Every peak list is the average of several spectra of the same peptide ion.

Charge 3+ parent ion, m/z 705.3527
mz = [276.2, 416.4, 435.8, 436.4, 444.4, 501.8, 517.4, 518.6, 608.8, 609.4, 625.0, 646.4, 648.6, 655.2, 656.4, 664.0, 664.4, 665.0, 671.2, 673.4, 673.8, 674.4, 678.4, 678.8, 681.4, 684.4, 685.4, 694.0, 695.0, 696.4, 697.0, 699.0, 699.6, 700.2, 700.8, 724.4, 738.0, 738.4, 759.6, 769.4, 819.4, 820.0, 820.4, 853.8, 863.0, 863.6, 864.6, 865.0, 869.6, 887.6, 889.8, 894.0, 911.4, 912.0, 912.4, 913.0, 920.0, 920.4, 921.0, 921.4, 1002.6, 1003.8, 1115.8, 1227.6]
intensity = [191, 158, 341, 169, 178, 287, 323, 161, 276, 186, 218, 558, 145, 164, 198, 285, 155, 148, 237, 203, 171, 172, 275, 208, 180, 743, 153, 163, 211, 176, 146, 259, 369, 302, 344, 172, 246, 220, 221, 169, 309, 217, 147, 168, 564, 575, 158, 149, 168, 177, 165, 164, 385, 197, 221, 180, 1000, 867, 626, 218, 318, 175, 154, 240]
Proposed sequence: M(ox)KNSYEETLDQLETLKR (99%)
Formula: C89H148N24O33S
Theoretical neutral mass: 2113.0361 Da
Bonds covered: 13 of 16
Peak labels: b2 (276.2) | y3 (416.4) | y7 2+ (444.4) | y8 2+ (501.8) | y4 (517.4) | y10 2+ (608.8) | y5 (646.4) | y11 2+ (673.4) | b11 2+ (678.4) | prec-H2O 3+ (699.6) | y12 2+ (738.0) | y6 (759.6) | b6 (769.4) | y13 2+ (819.4) | y14 2+ (863.0) | y7-H2O (869.6) | y7 (887.6) | y15 2+ (920.0) | y8 (1002.6) | y9 (1115.8) | b10 (1227.6)

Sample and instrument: The biological material was derived from Danio rerio. Fragmentation: CID. The fragment scans are low resolution (about ±0.5 m/z).